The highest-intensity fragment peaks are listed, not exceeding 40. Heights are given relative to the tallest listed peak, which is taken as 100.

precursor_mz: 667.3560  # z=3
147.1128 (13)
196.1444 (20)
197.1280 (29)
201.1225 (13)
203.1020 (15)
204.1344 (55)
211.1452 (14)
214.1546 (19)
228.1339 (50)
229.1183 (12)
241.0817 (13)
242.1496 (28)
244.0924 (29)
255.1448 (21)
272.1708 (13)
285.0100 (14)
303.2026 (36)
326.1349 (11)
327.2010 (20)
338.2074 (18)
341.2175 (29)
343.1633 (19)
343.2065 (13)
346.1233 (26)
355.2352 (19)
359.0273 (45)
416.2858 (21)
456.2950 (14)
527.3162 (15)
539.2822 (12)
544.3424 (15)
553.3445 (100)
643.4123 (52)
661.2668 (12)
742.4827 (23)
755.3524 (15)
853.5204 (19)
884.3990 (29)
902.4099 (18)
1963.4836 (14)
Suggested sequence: QLLSDSEELDQVVQLVGK (prob. 0.99)
Formula: C86H146N22O32; Theoretical neutral mass: 1999.0474 Da; Share of listed intensity explained: 64%; Bonds covered: 10 of 17; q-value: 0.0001; Protein match: V-type proton ATPase catalytic subunit A (MMYC01_205756, A0A175W0H4); Protein positions: 477-494; Observed mass: 1999.046 Da; Order taken from the database: Q1-L2, S4-E8, L9-Q11
Matched peaks:
y1: 147.1128
int LS: 201.1225
y2: 204.1344
a2: 214.1546
int QV: 228.1339
int LD: 229.1183
b2: 242.1496
int DQ: 244.0924
y3: 303.2026
int QVV: 327.2010
b3-NH3: 338.2074
int VQL: 341.2175
int DQV: 343.1633
int SEE: 346.1233
b3: 355.2352
y4: 416.2858
y5-NH3: 527.3162
b5-H2O: 539.2822
y5: 544.3424
y6: 643.4123
y7: 742.4827
b7-H2O: 755.3524
y8-NH3: 853.5204
b8-H2O: 884.3990
b8: 902.4099

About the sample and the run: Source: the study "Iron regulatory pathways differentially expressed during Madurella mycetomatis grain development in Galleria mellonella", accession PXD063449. Species sampled: Madurella mycetomatis. Experimental condition: strain: MM55; material: mycelia; treatment: iron limitation; time: 7 days; medium: iron-deplete yeast nitrogen base with glucose and glutamine, pH 6.5; extract: SDS lysate, FASP tryptic digest. Proteins were subjected to digestion with trypsin. For these measurements the instrument was Q Exactive and fragmentation was done by HCD.